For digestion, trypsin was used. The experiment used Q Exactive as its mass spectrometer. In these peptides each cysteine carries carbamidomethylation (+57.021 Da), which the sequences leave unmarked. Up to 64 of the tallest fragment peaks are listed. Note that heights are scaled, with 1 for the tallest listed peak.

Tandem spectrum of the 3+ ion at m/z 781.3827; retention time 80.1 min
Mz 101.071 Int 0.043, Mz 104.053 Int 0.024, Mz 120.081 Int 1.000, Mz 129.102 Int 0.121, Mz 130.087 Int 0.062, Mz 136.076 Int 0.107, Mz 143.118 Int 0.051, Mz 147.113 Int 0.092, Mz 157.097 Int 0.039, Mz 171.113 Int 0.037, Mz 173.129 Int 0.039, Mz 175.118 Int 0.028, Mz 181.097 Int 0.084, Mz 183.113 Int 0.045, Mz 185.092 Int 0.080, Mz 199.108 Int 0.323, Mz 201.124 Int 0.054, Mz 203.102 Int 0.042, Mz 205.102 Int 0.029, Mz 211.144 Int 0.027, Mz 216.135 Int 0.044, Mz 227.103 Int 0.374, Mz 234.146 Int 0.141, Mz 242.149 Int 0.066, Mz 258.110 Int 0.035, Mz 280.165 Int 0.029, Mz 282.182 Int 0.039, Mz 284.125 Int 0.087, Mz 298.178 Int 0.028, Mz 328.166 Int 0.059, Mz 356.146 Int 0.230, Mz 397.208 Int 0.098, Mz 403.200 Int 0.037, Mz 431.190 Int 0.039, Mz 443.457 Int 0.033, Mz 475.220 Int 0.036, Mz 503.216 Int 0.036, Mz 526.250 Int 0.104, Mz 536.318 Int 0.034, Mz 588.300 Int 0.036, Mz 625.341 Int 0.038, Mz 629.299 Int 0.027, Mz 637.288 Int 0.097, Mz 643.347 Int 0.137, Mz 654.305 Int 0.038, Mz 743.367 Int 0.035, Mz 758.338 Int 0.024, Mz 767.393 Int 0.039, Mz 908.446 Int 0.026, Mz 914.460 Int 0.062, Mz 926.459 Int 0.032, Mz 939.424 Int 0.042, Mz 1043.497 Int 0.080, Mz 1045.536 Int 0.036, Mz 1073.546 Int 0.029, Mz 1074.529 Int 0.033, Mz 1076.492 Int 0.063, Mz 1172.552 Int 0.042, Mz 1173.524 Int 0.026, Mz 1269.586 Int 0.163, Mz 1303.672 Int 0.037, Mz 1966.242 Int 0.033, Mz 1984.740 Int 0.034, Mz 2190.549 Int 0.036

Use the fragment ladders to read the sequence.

Charge 3+ and m/z 781.3827 put the neutral mass of the precursor at 2341.126 Da.

y series (read from the C-terminus; start 19.018, water plus a proton):
y1 147.113: +128.095 = K
y2 234.146: +87.033 = S
y3 397.208: +163.062 = Y
y4 526.250: +129.042 = E
y5 654.305: +128.055 = Q
y6 767.393: +113.088 = L/I
y7 914.460: +147.067 = F
y8 1043.497: +129.037 = E
y9 1172.552: +129.055 = E
y10 1269.586: +97.034 = P
From the last y ion to the whole peptide (MH+): 1072.55 = a stretch of undetermined residues

Here is the b series, read from the N-terminus and starting from a proton (1.007):
b2 185.092: +184.085 = possibly P + S (order not shown)
b3 298.178: +113.086 = L/I
b 643.347: +345.169 = a stretch of undetermined residues
b 926.459: +283.112 = a stretch of undetermined residues
b 1073.546: +147.087 = F

Result: [gap 184.085]L[gap 345.169][gap 283.112]FPEEFLQEYSK, incomplete where a mass is shown. Leu and Ile weigh the same, so both are written L.

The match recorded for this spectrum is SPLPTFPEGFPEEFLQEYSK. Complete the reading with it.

184.085 Da is SP, whose residues add up to 184.085.
345.169 Da is PTF, whose residues add up to 345.169.
283.112 Da is PEG, whose residues add up to 283.117.
The peptide's calculated mass is 2341.115 Da.

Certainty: 0.99
Ion assignments:
101.071: imm. Q
120.081: imm. F
129.102: y1-H2O
130.087: y1-NH3
136.076: imm. Y
147.113: y1
157.097: a2
185.092: b2
199.108: y3 2+
211.144: internal PL
216.135: y2-H2O
227.103: internal PE
234.146: y2
242.149: internal LQ
258.110: internal QE
280.165: b3-H2O
284.125: internal PEG
298.178: b3
356.146: internal PEE
397.208: y3
431.190: internal FPEG
475.220: internal TFPE
503.216: internal FPEE
526.250: y4
625.341: b6-H2O
637.288: y5-NH3
643.347: b6
654.305: y5
767.393: y6
908.446: b9-H2O
914.460: y7
926.459: b9
1043.497: y8
1045.536: a10
1073.546: b10
1172.552: y9
1269.586: y10